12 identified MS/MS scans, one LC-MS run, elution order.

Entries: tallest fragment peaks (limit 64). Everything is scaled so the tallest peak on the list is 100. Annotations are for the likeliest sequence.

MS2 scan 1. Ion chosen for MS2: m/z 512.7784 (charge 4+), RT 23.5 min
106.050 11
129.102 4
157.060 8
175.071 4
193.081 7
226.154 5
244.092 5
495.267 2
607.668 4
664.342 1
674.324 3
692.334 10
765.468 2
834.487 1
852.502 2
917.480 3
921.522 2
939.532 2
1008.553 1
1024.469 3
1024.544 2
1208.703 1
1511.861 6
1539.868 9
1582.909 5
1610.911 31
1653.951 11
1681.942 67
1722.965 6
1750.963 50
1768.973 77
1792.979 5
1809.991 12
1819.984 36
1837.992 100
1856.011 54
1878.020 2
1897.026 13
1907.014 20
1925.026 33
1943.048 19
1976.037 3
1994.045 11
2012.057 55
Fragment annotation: 106.050 = y1, 175.071 = y2-18, 193.081 = y2, 226.154 = PK internal, 664.342 = a6, 674.324 = b6-18, 692.334 = b6, 917.480 = b8, 1024.544 = precursor^2, 1539.868 = b14, 1582.909 = a15, 1610.911 = b15, 1653.951 = a16, 1681.942 = b16, 1750.963 = b17-18, 1768.973 = b17, 1837.992 = b18-18, 1856.011 = b18, 1925.026 = b19-18, 1943.048 = b19
What it could be:
#1 FREGTTPKPKRAAVAASSSS	high

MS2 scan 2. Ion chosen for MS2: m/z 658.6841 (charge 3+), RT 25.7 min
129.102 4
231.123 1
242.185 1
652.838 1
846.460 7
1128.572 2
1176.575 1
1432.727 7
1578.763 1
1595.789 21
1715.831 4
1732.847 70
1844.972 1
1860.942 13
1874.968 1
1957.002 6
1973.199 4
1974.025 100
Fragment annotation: 242.185 = b2, 652.838 = y11^2, 846.460 = y7, 1128.572 = b9, 1176.575 = y10, 1432.727 = y12, 1578.763 = y13-17, 1595.789 = y13, 1715.831 = y14-17, 1732.847 = y14, 1860.942 = y15, 1974.025 = precursor
What it could be:
#1 IKHYQKQSDGLCRRLE	high

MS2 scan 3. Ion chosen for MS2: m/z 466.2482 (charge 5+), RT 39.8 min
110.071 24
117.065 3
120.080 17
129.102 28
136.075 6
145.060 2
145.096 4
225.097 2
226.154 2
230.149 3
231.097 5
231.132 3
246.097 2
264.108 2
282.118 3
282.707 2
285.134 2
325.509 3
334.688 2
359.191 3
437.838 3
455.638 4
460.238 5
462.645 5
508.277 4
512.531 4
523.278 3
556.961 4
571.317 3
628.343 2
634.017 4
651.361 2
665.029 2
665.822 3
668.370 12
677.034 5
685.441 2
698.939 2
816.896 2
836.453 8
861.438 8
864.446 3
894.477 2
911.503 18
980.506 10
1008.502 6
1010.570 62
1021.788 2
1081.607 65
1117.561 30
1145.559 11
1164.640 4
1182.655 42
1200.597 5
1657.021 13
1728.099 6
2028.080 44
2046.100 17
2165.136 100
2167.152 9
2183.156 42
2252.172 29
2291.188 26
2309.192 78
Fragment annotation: 110.071 = imm H, 117.065 = a2, 120.080 = imm F, 136.075 = imm Y, 145.060 = b2, 225.097 = SH internal, 264.108 = b3-18, 282.118 = b3, 285.134 = HF internal, 334.688 = y6^2, 359.191 = TAVS internal, 462.645 = precursor-18^5, 571.317 = y5, 651.361 = y12-18^2, 668.370 = y6, 861.438 = b7, 894.477 = y8-17, 911.503 = y8, 980.506 = a8, 1008.502 = b8, 1010.570 = y9, 1081.607 = y10, 1117.561 = a9, 1145.559 = b9, 1164.640 = y11-18, 1182.655 = y11, 2028.080 = y17-18, 2046.100 = y17, 2165.136 = y18-18, 2183.156 = y18, 2252.172 = y19-18
What it could be:
#1 GSHFLRYFHTAVSRPGLREP	very high

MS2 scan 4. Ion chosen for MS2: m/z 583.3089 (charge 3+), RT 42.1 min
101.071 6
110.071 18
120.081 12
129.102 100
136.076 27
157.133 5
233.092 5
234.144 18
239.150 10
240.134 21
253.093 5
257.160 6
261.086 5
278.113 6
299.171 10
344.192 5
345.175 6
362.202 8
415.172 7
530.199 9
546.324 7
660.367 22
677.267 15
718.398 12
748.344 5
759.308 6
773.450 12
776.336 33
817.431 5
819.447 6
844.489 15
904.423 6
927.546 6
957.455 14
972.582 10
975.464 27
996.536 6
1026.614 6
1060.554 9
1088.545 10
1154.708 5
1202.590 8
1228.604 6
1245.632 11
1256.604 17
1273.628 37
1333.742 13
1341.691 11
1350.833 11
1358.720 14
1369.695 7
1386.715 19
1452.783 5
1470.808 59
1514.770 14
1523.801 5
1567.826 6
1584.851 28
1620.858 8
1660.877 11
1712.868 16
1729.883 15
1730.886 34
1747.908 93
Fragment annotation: 101.071 = imm Q, 110.071 = imm H, 120.081 = imm F, 136.076 = imm Y, 234.144 = y2, 253.093 = HD internal, 257.160 = QK internal, 261.086 = b2-17, 278.113 = b2, 299.171 = AIN internal, 344.192 = y3-18, 345.175 = y3-17, 362.202 = y3, 415.172 = b3, 530.199 = b4, 546.324 = y5, 660.367 = y6, 677.267 = b5, 748.344 = a6, 759.308 = b6-17, 773.450 = y7, 776.336 = b6, 844.489 = y8, 904.423 = b7, 957.455 = b8-18, 972.582 = y9, 975.464 = b8, 1060.554 = a9, 1088.545 = b9, 1202.590 = b10, 1245.632 = a11, 1256.604 = b11-17, 1273.628 = b11, 1333.742 = y12, 1358.720 = a12, 1369.695 = b12-17, 1386.715 = b12, 1452.783 = y13-18, 1470.808 = y13, 1514.770 = b13, 1567.826 = y14-17, 1584.851 = y14, 1747.908 = precursor
What it could be:
#1 YNHDFVKAINAIQKS	very high

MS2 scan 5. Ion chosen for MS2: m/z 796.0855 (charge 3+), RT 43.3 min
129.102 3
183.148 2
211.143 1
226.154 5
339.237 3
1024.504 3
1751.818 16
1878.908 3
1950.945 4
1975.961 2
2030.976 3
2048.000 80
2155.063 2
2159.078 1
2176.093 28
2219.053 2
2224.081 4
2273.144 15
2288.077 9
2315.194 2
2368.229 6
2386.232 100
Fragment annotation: 183.148 = a2, 211.143 = b2, 226.154 = PK internal, 339.237 = b3, 1024.504 = y18^2, 1751.818 = y15, 1950.945 = y17, 2030.976 = y18-17, 2048.000 = y18, 2159.078 = y19-17, 2176.093 = y19, 2273.144 = y20, 2386.232 = precursor
What it could be:
#1 LPKPAKPMSQMRMATPMLMRA	high

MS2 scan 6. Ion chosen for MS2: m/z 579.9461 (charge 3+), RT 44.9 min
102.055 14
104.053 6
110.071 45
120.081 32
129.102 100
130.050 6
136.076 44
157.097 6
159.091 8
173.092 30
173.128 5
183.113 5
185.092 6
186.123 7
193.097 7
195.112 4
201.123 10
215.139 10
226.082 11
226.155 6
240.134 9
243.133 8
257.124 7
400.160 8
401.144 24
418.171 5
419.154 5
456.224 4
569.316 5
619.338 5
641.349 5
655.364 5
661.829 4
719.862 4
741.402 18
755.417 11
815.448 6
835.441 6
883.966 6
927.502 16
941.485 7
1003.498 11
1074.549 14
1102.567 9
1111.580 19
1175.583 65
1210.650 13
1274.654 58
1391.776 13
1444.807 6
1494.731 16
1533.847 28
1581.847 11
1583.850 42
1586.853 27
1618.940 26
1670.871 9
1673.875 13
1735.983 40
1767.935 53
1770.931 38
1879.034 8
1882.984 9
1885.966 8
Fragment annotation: 102.055 = a1, 104.053 = imm M, 110.071 = imm H, 120.081 = imm F, 136.076 = imm Y, 173.092 = y2, 226.082 = b2-18, 741.402 = y7, 927.502 = y9, 1111.580 = y11-64, 1175.583 = y11, 1210.650 = y12-64, 1274.654 = y12, 1494.731 = y14
What it could be:
#1 ENGYVTM[Oxidation]SVGKVFHPG	high

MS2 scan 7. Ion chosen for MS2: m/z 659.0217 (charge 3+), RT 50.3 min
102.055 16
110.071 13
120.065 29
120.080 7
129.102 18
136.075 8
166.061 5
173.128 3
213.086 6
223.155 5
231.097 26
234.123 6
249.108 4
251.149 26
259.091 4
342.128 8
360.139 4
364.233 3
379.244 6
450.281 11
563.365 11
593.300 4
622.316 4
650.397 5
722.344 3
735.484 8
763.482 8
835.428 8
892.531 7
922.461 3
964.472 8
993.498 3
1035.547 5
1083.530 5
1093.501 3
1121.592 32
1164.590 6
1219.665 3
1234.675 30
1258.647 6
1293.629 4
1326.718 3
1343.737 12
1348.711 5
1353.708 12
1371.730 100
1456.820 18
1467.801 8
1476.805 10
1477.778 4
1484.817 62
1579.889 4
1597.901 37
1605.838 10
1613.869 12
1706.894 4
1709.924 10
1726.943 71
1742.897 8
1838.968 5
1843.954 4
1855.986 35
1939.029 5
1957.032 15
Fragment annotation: 102.055 = y1-18, 110.071 = imm H, 120.065 = y1, 223.155 = a2, 231.097 = y2-18, 249.108 = y2, 251.149 = b2, 259.091 = EE internal, 360.139 = y3-18, 364.233 = IHI internal, 379.244 = b3, 450.281 = b4, 563.365 = b5, 650.397 = b6, 735.484 = a7, 763.482 = b7, 892.531 = b8, 1083.530 = y9, 1121.592 = b10, 1234.675 = b11, 1343.737 = a12, 1371.730 = b12, 1456.820 = a13, 1467.801 = b13-17, 1484.817 = b13, 1579.889 = b14-18, 1597.901 = b14, 1706.894 = y15-18, 1709.924 = b15-17, 1726.943 = b15, 1838.968 = b16-17, 1843.954 = y16-18, 1855.986 = b16
What it could be:
#1 LHKAISLENDIHIIEET	very high

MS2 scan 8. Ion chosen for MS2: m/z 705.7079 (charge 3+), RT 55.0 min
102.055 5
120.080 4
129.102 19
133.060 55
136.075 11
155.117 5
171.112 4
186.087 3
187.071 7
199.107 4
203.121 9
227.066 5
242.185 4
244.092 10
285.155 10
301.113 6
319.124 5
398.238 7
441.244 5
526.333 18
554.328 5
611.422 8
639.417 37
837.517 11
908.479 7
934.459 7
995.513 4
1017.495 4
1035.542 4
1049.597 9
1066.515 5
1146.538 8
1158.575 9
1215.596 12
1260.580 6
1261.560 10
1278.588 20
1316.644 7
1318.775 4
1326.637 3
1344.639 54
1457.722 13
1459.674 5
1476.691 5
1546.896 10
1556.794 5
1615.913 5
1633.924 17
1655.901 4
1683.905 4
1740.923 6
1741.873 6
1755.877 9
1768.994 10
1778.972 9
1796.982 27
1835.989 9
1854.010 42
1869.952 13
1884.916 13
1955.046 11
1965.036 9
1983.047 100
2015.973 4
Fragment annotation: 102.055 = imm E, 133.060 = y1, 136.075 = imm Y, 171.112 = PT-28 internal, 186.087 = GQ internal, 187.071 = GE internal, 199.107 = PT internal, 242.185 = b2, 244.092 = y2-18, 285.155 = GQV internal, 301.113 = y3-18, 319.124 = y3, 398.238 = GQVI internal, 526.333 = b5, 611.422 = a6, 639.417 = b6, 837.517 = b8, 1049.597 = b10, 1066.515 = y9, 1260.580 = y11-18, 1261.560 = y11-17, 1278.588 = y11, 1318.775 = b12, 1459.674 = y13-17, 1476.691 = y13, 1546.896 = b14, 1615.913 = b15-18, 1633.924 = b15, 1768.994 = a16, 1778.972 = b16-18, 1796.982 = b16, 1835.989 = b17-18, 1854.010 = b17, 1955.046 = a18, 1965.036 = b18-18, 1983.047 = b18
What it could be:
#1 IKGQVIPTPDIRIDSYGEN	very high

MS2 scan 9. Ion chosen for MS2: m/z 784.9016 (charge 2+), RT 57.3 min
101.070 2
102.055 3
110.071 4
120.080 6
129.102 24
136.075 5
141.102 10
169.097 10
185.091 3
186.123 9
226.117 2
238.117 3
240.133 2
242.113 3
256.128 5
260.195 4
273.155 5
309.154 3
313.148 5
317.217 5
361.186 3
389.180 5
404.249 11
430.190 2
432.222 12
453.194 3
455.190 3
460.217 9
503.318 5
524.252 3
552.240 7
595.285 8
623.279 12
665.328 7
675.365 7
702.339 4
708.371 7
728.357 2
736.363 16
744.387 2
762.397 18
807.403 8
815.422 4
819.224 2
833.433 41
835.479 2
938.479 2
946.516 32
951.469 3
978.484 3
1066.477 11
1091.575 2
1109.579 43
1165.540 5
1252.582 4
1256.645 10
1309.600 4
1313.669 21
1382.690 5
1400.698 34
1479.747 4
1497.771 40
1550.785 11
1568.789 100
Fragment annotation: 120.080 = imm F, 136.075 = imm Y, 141.102 = a2, 169.097 = b2, 185.091 = PS internal, 186.123 = GK internal, 238.117 = b3-18, 242.113 = PSG internal, 256.128 = b3, 260.195 = y2, 273.155 = SGK internal, 313.148 = b4, 317.217 = y3, 389.180 = PSGF internal, 404.249 = y4, 432.222 = a5, 455.190 = SGFY internal, 460.217 = b5, 503.318 = y5, 552.240 = PSGFY internal, 595.285 = a6, 623.279 = b6, 665.328 = PSGFYI internal, 675.365 = y7, 708.371 = a7, 736.363 = b7, 744.387 = y8-18, 762.397 = y8, 807.403 = b8, 815.422 = y9-18, 833.433 = y9, 946.516 = y10, 1066.477 = b11, 1091.575 = y11-18, 1109.579 = y11, 1165.540 = b12, 1252.582 = b13, 1256.645 = y12, 1309.600 = b14, 1313.669 = y13, 1382.690 = y14-18, 1400.698 = y14, 1479.747 = y15-18, 1568.789 = precursor
What it could be:
#1 APSGFYIASGDVSGKL	very high

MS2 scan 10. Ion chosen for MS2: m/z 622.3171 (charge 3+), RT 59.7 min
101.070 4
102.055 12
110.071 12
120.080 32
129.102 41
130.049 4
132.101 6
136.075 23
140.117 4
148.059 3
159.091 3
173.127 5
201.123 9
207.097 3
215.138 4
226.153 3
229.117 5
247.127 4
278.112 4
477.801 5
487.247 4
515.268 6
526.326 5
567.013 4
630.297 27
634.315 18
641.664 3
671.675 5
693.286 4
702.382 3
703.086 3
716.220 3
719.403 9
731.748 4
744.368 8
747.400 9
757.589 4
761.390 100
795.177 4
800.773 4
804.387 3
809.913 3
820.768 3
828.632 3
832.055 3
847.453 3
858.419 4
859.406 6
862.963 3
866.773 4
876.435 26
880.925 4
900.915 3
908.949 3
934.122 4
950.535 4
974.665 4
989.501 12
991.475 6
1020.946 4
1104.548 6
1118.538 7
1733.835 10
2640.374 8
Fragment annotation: 102.055 = imm E, 120.080 = imm F, 132.101 = y1, 136.075 = imm Y, 201.123 = a2, 229.117 = b2, 247.127 = y2, 278.112 = YN internal, 515.268 = PRFN internal, 630.297 = PRFND internal, 634.315 = b5, 719.403 = a6, 744.368 = y6-17, 747.400 = b6, 761.390 = y6, 809.913 = b13^2, 859.406 = b7-17, 876.435 = b7, 989.501 = y8, 1104.548 = b9, 1118.538 = y9, 1733.835 = b14
What it could be:
#1 IDKYNIELDPRFNDI	very high

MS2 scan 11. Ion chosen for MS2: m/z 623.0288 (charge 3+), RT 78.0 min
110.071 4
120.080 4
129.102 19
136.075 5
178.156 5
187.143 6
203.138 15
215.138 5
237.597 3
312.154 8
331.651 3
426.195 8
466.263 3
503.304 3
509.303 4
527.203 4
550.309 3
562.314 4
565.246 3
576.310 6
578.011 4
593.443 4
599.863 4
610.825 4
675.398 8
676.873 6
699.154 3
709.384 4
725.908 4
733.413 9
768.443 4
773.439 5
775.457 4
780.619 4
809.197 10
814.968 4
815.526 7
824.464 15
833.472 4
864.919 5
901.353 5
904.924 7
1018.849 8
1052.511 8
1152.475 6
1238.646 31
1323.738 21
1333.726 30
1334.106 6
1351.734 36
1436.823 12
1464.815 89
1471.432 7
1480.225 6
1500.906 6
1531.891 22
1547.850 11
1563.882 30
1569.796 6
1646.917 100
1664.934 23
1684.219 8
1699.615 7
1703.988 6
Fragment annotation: 110.071 = imm H, 120.080 = imm F, 187.143 = TL-28 internal, 203.138 = y2, 215.138 = TL internal, 312.154 = b3, 426.195 = b4, 576.310 = b10^2, 610.825 = b11-18^2, 773.439 = b14-18^2, 1238.646 = b11, 1323.738 = a12, 1333.726 = b12-18, 1351.734 = b12, 1436.823 = a13, 1464.815 = b13, 1563.882 = b14, 1646.917 = b15-18, 1664.934 = b15
What it could be:
#1 DPVNFKLLSHSLLVTLA	very high

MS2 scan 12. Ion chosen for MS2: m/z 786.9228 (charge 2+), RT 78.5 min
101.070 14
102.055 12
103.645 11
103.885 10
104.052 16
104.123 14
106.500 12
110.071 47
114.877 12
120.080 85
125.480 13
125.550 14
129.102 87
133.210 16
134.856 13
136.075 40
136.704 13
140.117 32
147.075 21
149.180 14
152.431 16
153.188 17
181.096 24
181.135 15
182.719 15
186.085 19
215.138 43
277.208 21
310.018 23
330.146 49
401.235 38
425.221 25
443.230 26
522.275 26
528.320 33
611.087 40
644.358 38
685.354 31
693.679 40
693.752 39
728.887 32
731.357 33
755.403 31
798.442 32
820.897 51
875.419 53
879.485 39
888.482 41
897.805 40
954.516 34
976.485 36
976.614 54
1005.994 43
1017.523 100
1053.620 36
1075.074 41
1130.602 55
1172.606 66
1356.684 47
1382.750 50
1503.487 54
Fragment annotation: 102.055 = imm E, 104.052 = imm M, 330.146 = b3, 401.235 = y4, 425.221 = b4-18, 443.230 = b4, 644.358 = y6, 685.354 = b6, 798.442 = b7, 888.482 = y8, 1017.523 = y9, 1130.602 = y10, 1172.606 = b10, 1356.684 = b12
What it could be:
#1 MPTLIELMKDPSVV	very high

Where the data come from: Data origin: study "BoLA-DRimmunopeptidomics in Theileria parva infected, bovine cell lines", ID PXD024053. The sample material stems from Bos taurus. Immunopeptidomics of Theileria parva-infected bovine lymphocyte cell lines with defined BoLA genotypes, to identify parasite peptides presented by BoLA-I and BoLA-DR as candidate T-cell antigens. These runs hold BoLA-DR (ILA-21) eluted peptides from individual cell lines, split into pooled odd and even HPLC fractions. Cell lysis, BoLA-I depletion then BoLA-DR immunoaffinity capture (ILA-21), acid elution, RP-HPLC fractionation with odd/even pooling; nanoLC-MS/MS on PepMap C18, HCD top20 on Orbitrap Fusion Lumos or Q Exactive HF-X. Data were acquired on peptides that had not been treated with a protease.